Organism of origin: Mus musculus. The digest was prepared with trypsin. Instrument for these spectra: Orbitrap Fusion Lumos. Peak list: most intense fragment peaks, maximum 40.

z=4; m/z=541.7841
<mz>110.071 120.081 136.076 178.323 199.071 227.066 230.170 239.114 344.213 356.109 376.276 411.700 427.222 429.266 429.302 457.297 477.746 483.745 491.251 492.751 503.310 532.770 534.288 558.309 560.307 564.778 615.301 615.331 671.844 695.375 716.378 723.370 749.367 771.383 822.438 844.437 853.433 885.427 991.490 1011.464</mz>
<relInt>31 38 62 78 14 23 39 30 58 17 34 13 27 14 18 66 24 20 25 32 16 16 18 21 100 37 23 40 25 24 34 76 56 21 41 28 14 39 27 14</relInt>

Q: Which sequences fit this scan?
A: (tmt)-NICYVITHGDAK(tmt)DQE (very strong)

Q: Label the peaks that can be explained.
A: 110.071 imm H, 136.076 imm Y, 230.170 whole tag, 239.114 internal TH, 344.213 b1, 429.302 a2, 457.297 b2, 560.307 b3, 564.778 y8²⁺, 615.301 y9²⁺, 671.844 y10²⁺, 695.375 a4, 723.370 b4, 822.438 b5, 991.490 y7

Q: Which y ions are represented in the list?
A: y7, y8, y9 and y10.

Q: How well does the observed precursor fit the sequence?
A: The calculated value is m/z 541.7832, and the resulting error is +1.7 ppm.

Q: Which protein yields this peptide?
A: Myosin regulatory light chain 11 (Myl11, P97457), residues 155 to 169 (not unique: other genes encoding it, 1).

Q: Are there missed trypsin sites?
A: Missed after K12; count 1.